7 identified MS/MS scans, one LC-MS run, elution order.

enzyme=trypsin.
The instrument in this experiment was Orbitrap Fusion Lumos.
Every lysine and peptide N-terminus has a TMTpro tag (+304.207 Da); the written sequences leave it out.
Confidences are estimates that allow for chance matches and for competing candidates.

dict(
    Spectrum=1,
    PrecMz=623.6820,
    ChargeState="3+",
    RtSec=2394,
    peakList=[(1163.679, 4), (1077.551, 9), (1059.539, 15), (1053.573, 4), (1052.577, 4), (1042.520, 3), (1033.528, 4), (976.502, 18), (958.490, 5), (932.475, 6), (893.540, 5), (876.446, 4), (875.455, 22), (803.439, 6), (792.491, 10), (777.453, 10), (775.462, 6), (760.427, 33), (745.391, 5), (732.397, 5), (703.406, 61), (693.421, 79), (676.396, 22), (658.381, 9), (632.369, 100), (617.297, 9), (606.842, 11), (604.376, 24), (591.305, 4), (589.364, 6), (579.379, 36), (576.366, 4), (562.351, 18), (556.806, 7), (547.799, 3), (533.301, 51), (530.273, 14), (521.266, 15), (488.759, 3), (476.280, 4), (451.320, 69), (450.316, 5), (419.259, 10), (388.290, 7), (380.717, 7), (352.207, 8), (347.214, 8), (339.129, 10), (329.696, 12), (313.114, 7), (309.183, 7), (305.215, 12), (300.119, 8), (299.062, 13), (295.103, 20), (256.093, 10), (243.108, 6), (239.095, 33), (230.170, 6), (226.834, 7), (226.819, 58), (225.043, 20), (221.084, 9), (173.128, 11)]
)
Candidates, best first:
  NGGVAGN(deam)TTVNQK (prob. 99%)
Formula: C66[13C]14H135N19[15N]4O27; Order not shown by the fragments: none
Fragment ions:
internal NQ	243.108
intact tag	305.215
y3(2+)	347.214
b1	419.259
y1	451.320
b2	476.280
b3	533.301
y2-NH3	562.351
y2	579.379
a4	604.376
b4	632.369
y3-NH3	676.396
y3	693.421
b5	703.406
b6	760.427
y4-NH3	775.462
y4	792.491
b7	875.455
y5	893.540
b8-H2O	958.490
b8	976.502
b9-H2O	1059.539
b9	1077.551

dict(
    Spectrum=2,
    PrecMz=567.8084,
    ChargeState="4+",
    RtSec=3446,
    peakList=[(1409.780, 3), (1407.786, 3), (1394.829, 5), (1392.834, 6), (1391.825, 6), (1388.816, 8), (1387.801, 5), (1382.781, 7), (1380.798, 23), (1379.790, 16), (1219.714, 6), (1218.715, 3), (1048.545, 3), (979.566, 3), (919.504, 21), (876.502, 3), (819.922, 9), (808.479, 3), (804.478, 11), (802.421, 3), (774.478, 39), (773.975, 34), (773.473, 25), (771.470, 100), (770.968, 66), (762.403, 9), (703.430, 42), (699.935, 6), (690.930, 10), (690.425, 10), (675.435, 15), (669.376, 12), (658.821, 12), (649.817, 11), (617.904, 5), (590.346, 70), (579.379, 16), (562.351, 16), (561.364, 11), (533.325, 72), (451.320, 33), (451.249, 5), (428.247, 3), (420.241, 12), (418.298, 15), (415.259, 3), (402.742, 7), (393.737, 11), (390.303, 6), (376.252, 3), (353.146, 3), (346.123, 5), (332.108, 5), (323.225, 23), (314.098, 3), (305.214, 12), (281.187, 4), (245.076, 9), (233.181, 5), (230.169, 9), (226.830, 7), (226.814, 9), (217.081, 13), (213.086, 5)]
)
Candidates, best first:
  IDPN(deam)GENDRYPLQK (prob. 98%)
Formula: C87[13C]14H160N22[15N]4O32; Order not shown by the fragments: N7-R9, Y10-L12
Fragment ions:
intact tag	305.214
a1	390.303
b1	418.298
y1	451.320
b2	533.325
y2-H2O	561.364
y2-NH3	562.351
y2	579.379
b9-H2O(2+)	649.817
b9(2+)	658.821
y8(2+)	669.376
y3-NH3	675.435
y10(2+)	762.403
b5	802.421
y11(2+)	819.922

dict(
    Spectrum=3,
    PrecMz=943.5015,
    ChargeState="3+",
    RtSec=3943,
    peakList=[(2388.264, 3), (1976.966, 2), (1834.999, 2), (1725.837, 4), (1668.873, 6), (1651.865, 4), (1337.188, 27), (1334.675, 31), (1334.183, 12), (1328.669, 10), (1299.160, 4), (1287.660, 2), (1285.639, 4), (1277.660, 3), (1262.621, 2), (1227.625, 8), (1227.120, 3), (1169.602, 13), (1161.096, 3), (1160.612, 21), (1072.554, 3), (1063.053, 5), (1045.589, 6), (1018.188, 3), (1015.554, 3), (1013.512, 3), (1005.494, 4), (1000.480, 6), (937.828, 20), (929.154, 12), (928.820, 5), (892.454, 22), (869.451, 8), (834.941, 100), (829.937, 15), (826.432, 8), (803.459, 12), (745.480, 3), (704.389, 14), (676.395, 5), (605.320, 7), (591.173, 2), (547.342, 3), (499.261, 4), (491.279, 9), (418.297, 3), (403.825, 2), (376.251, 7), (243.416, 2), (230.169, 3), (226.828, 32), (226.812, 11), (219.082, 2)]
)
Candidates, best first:
  ADNVVLEN(deam)GGRLDVLTGHTATNTR (prob. 90%)
Formula: C112[13C]7H199N35[15N]2O42; Order not shown by the fragments: L6-E7, G9-L12, V14-R24
Fragment ions:
b1	376.251
b2	491.279
b3	605.320
a4	676.395
b4	704.389
b5	803.459
y16-NH3(2+)	826.432
b13(2+)	829.937
y16(2+)	834.941
y17(2+)	892.454
precursor-NH3(3+)	937.828
y19(2+)	1013.512
b7	1045.589
y20(2+)	1063.053
b8	1160.612
b20-NH3(2+)	1161.096
y23(2+)	1227.120
y23(2+) isotope	1227.625
y12	1285.639
y16	1668.873

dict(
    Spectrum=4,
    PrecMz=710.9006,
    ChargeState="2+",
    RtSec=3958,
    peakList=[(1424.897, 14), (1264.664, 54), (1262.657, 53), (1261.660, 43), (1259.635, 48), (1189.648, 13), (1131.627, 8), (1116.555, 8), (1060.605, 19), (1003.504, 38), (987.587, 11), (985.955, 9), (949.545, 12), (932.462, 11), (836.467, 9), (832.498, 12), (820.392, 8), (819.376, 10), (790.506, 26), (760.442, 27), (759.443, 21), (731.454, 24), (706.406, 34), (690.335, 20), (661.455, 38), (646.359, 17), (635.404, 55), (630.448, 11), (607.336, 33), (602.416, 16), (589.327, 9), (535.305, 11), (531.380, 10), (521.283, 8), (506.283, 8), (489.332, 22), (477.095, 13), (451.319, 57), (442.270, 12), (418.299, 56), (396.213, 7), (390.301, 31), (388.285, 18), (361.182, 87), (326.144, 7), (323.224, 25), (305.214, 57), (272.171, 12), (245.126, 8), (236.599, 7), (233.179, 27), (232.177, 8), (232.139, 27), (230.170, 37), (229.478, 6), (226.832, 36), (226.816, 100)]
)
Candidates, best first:
  IAIETLN(deam)EGR (prob. 99%)
Formula: C55[13C]7H106N14[15N]2O21; Source protein: Short/branched chain specific acyl-CoA dehydrogenase, mitochondrial (Bd1973, Q6MLN4); Residues: 242-251; Organism: Bdellovibrio bacteriovorus; Order not shown by the fragments: L6-N7, G9-R10
Fragment ions:
y2	232.139
intact tag	305.214
y3	361.182
a1	390.301
b1	418.299
b2	489.332
b3	602.416
y6	690.335
b4	731.454
y7	819.376
b5	832.498
y8	932.462
y9	1003.504
b7	1060.605
b8	1189.648

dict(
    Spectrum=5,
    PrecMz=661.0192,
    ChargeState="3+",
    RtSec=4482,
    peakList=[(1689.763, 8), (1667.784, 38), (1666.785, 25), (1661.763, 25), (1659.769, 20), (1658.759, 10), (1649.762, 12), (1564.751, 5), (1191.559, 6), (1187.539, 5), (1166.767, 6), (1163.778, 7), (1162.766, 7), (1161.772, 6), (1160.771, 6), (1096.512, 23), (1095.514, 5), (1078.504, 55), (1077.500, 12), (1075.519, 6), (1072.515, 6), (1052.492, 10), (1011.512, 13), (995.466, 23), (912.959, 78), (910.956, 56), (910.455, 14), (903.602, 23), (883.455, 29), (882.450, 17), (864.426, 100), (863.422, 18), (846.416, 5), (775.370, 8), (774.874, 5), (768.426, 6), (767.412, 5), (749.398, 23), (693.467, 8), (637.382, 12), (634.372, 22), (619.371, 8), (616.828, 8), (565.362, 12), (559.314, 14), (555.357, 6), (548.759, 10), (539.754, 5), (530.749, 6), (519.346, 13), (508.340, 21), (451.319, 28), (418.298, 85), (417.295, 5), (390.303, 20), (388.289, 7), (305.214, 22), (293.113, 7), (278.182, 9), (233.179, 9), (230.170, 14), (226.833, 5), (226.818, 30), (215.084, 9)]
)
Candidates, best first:
  LTDDDMTIIEGK with a sodium ion in place of a proton (+21.982 Da); the site is not settled (prob. 90%)
Fragment ions:
intact tag	305.214
a1	390.303
b1	418.298
y1	451.319
y2	508.340
b2	519.346
y7(2+)	559.314
y8(2+)	616.828
b3	634.372
b4	749.398
b5-H2O	846.416
b5	864.426
b6	995.466
b7-H2O	1078.504
b7	1096.512

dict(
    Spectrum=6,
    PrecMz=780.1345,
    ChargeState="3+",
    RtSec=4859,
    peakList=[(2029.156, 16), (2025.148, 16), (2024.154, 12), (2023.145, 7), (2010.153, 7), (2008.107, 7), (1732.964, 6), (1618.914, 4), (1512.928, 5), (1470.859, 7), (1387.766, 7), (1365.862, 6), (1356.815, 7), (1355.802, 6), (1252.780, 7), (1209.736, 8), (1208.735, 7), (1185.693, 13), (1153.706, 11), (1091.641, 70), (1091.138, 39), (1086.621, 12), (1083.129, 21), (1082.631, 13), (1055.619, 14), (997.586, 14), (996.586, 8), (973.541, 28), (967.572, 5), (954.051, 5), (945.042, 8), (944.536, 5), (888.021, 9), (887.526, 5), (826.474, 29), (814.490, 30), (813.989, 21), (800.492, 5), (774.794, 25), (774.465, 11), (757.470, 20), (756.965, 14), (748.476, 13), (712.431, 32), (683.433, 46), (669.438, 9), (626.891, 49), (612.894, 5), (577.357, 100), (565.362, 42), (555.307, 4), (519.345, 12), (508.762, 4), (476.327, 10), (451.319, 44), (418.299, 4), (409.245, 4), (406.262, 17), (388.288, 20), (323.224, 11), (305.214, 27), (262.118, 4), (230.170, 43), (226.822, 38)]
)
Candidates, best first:
  TLKSDVLFNFNK (prob. 99%)
Formula: C90[13C]21H179N19[15N]6O28; Specificity: one end was not made by the enzyme; Order not shown by the fragments: S4-D5
Fragment ions:
internal FN	262.118
intact tag	305.214
b1	406.262
y1	451.319
b3(2+)	476.327
b2	519.345
y2	565.362
b5(2+)	577.357
b6(2+)	626.891
b7(2+)	683.433
y3	712.431
b8(2+)	756.965
b8(2+) isotope	757.470
precursor-NH3(3+)	774.465
precursor-NH3(3+) isotope	774.794
b9(2+)	813.989
b9(2+) isotope	814.490
y4	826.474
b10(2+)	887.526
b10(2+) isotope	888.021
b11(2+)	944.536
b11(2+) isotope	945.042
y5	973.541
y6	1086.621
b5	1153.706
y7	1185.693
b6	1252.780
b7	1365.862
b8	1512.928

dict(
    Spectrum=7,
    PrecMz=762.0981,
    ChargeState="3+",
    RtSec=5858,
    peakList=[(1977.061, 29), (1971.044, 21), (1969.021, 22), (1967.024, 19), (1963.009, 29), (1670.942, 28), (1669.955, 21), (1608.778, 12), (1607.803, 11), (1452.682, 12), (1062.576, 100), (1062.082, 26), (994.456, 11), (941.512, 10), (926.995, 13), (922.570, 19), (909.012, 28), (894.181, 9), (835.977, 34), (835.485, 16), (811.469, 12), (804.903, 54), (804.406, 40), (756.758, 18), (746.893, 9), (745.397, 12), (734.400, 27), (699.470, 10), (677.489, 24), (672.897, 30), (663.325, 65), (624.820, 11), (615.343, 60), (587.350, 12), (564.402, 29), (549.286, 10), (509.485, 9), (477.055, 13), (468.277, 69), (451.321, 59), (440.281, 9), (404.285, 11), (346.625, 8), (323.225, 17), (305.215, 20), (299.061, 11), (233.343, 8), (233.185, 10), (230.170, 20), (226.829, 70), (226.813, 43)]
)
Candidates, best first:
  YFPVEGLNVFDLLK with a sodium ion in place of a proton (+21.982 Da); the site is not settled (prob. 90%)
Source protein: Large ribosomal subunit protein uL4 (rplD, P61061); Residues: 173-186; Organism: Bdellovibrio bacteriovorus
Fragment ions:
intact tag	305.215
a1	440.281
y1	451.321
b1	468.277
y2	564.402
a2	587.350
b2	615.343
y9(2+)	672.897
y3	677.489
b4	811.469
y12(2+)	835.485
y13(2+)	909.012
b11	1607.803
y12	1669.955